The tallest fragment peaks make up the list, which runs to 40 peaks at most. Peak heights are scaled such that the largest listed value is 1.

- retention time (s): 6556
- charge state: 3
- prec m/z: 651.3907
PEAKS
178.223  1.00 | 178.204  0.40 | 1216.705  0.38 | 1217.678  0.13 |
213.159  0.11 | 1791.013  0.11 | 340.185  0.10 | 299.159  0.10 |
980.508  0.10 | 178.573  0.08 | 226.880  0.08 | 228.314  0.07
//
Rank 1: VLAPELIPSILEK(gg)FIR
Certainty: 60%
Precursor neutral mass: 1951.150 Da
Marked peaks:
y9+: 1216.705
b2+: 213.159

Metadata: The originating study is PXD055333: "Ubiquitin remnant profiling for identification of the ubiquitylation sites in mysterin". The sample comes from Homo sapiens. Sample conditions: strain: HEK293T; material: cells; genotype: mysterin RING finger and RZ finger mutant (H4014N/H4509A) overexpression; extract: K-ε-GG ubiquitin remnant peptide enrichment. The protease here was trypsin. Fragment spectra were generated by HCD and measured on Orbitrap Fusion Lumos.